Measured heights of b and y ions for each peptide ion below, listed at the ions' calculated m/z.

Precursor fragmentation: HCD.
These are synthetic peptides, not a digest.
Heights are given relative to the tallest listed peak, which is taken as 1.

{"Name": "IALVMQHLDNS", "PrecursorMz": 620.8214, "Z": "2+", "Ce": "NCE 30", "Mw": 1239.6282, "ms2": [[106.050,0.050,"y(1)"],[185.128,1.000,"b(2)"],[220.093,0.070,"y(2)"],[298.213,0.530,"b(3)"],[335.120,0.010,"y(3)"],[397.281,0.080,"b(4)"],[448.204,0.010,"y(4)"],[528.321,0.010,"b(5)"],[528.761,0.010,"y(9)^2+"],[585.263,0.310,"y(5)"],[656.380,0.010,"b(6)"],[713.321,0.080,"y(6)"],[793.439,0.070,"b(7)"],[844.362,0.480,"y(7)"],[906.523,0.020,"b(8)"],[943.430,0.340,"y(8)"],[1021.550,0.080,"b(9)"],[1056.514,0.300,"y(9)"],[1127.551,0.170,"y(10)"]]}

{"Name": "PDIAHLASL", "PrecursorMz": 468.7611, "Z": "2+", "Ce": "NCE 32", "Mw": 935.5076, "ms2": [[110.071,0.170,"imm. H"],[132.102,0.300,"y(1)"],[213.087,0.370,"b(2)"],[219.134,0.490,"y(2)"],[267.637,0.490,"b(5)^2+"],[290.171,0.040,"y(3)"],[324.179,0.490,"b(6)^2+"],[326.171,0.110,"b(3)"],[359.698,0.290,"b(7)^2+"],[397.208,0.120,"b(4)"],[403.214,0.150,"b(8)^2+"],[403.255,0.010,"y(4)"],[534.267,1.000,"b(5)"],[540.314,0.120,"y(5)"],[611.351,0.080,"y(6)"],[647.351,0.200,"b(6)"],[718.388,0.130,"b(7)"],[724.435,0.070,"y(7)"],[805.420,0.060,"b(8)"],[839.462,0.170,"y(8)"]]}

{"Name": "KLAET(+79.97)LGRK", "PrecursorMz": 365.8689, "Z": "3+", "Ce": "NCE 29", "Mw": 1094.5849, "ms2": [[147.113,0.050,"y(1)"],[180.621,0.040,"y(3)^2+"],[237.163,0.090,"y(4)^2+"],[242.186,0.030,"b(2)"],[303.214,0.020,"y(2)"],[313.223,0.090,"b(3)"],[360.235,1.000,"y(3)"],[427.710,0.020,"y(7)^2+"],[442.266,0.040,"b(4)"],[473.319,0.260,"y(4)"],[484.252,0.010,"y(8)^2+"],[783.376,0.010,"y(6)"]]}

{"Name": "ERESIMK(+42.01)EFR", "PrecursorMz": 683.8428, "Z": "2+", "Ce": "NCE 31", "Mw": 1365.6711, "ms2": [[175.119,0.250,"y(1)"],[322.187,0.720,"y(2)"],[415.194,0.040,"b(3)"],[433.234,0.040,"y(6)^2+"],[615.310,0.050,"b(5)"],[619.322,1.000,"y(9)^2+"],[621.336,0.110,"y(4)"],[746.350,0.070,"b(6)"],[752.376,0.280,"y(5)"],[865.460,0.060,"y(6)"],[916.456,0.120,"b(7)"],[952.492,0.210,"y(7)"],[1045.498,0.550,"b(8)"],[1081.535,0.380,"y(8)"],[1192.567,0.160,"b(9)"]]}

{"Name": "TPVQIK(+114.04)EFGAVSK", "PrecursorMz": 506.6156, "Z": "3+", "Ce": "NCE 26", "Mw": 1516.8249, "ms2": [[147.113,0.090,"y(1)"],[199.108,0.180,"b(2)"],[234.145,0.270,"y(2)"],[298.176,0.120,"b(3)"],[304.674,0.130,"y(6)^2+"],[333.213,0.130,"y(3)"],[391.232,0.270,"b(6)^2+"],[404.250,0.130,"y(4)"],[426.235,0.310,"b(4)"],[455.753,0.210,"b(7)^2+"],[461.272,1.000,"y(5)"],[490.264,0.470,"y(8)^2+"],[529.287,0.170,"b(8)^2+"],[539.319,0.490,"b(5)"],[546.806,0.190,"y(9)^2+"],[557.798,0.020,"b(9)^2+"],[593.317,0.070,"b(10)^2+"],[608.340,0.990,"y(6)"],[610.835,0.110,"y(10)^2+"],[642.851,0.080,"b(11)^2+"],[660.370,0.370,"y(11)^2+"],[686.367,0.030,"b(12)^2+"],[708.896,0.340,"y(12)^2+"],[737.383,0.750,"y(7)"],[781.457,0.060,"b(6)"],[910.499,0.080,"b(7)"],[979.521,0.080,"y(8)"],[1057.568,0.020,"b(8)"],[1092.605,0.050,"y(9)"]]}

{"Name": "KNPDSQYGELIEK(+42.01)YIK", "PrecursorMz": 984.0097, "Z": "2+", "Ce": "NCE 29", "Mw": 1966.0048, "ms2": [[147.113,0.160,"y(1)"],[243.145,0.370,"b(2)"],[260.197,0.230,"y(2)"],[423.260,0.240,"y(3)"],[455.225,0.200,"b(4)"],[593.366,0.340,"y(4)"],[670.315,0.100,"b(6)"],[722.408,0.370,"y(5)"],[772.883,0.170,"b(13)^2+"],[833.379,0.100,"b(7)"],[835.492,0.230,"y(6)"],[854.415,0.190,"b(14)^2+"],[862.941,1.000,"y(14)^2+"],[890.400,0.110,"b(8)"],[910.957,0.120,"b(15)^2+"],[919.962,0.250,"y(15)^2+"],[948.576,0.260,"y(7)"],[1019.443,0.110,"b(9)"],[1077.619,0.130,"y(8)"],[1132.527,0.170,"b(10)"],[1134.641,0.610,"y(9)"],[1245.611,0.200,"b(11)"],[1297.704,0.540,"y(10)"],[1374.654,0.180,"b(12)"],[1425.762,0.150,"y(11)"],[1512.794,0.350,"y(12)"],[1544.759,0.100,"b(13)"],[1627.821,0.110,"y(13)"],[1707.822,0.050,"b(14)"],[1724.874,0.620,"y(14)"],[1838.917,0.050,"y(15)"]]}

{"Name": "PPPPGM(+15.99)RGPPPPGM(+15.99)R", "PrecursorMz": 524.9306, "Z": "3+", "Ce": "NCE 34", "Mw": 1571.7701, "ms2": [[175.119,0.083,"y(1)"],[195.113,0.292,"b(2)"],[403.703,0.062,"b(8)^2+"],[476.229,0.062,"y(4)"],[573.281,0.083,"y(5)"],[592.787,0.062,"y(11)^2+"],[593.275,0.042,"b(6)"],[641.313,0.688,"y(12)^2+"],[670.334,0.062,"y(6)"],[689.840,1.000,"y(13)^2+"],[738.366,0.354,"y(14)^2+"],[824.408,0.062,"y(8)"]]}

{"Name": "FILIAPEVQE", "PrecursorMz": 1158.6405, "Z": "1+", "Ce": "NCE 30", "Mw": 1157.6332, "ms2": [[261.160,0.460,"b(2)"],[276.119,0.170,"y(2)"],[374.244,0.560,"b(3)"],[375.187,0.200,"y(3)"],[487.328,0.110,"b(4)"],[558.365,0.070,"b(5)"],[601.283,1.000,"y(5)"],[672.320,0.220,"y(6)"]]}